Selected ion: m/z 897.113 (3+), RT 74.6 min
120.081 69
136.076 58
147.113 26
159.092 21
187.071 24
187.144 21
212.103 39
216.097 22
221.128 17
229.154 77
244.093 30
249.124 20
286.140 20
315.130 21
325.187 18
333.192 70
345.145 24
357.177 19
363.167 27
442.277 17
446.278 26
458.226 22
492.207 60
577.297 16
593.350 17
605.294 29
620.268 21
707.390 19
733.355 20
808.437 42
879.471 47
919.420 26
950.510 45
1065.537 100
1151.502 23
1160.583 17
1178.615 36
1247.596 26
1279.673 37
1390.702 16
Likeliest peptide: FTNEIGEQYSIQTLDAATNFIWK (prob. 0.99)
Calculated mass: 2688.3071 Da
Bonds covered: 16 of 22
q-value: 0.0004
Labelled peaks: y1 = 147.113 | y2 = 333.192 | y3 = 446.278 | y4 = 593.350 | y5 = 707.390 | y6 = 808.437 | y7 = 879.471 | y8 = 950.510 | y9 = 1065.537 | y10 = 1178.615 | y11 = 1279.673 | b2 = 249.124 | b3 = 363.167 | b4 = 492.207 | b5 = 605.294 | b8 = 919.420 | y12-17 = 1390.702 | b10-18 = 1151.502 | a2 = 221.128 | a5 = 577.297 | int. GE = 187.071 | int. TN = 216.097 | int. NE = 244.093 | int. GEQ = 315.130 | int. NEI = 357.177 | int. TNEI = 458.226 | F immonium = 120.081 | Y immonium = 136.076 | W immonium = 159.092

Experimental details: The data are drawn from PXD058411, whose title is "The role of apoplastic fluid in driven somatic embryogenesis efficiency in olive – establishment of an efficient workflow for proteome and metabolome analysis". The sample was obtained from Olea europaea subsp. europaea. Sample details: strain: cultivar Galega vulgar, embryogenic line; material: conditioned culture medium (secretome). Proteins were subjected to digestion with trypsin. Acquisition was done on Orbitrap Exploris 240.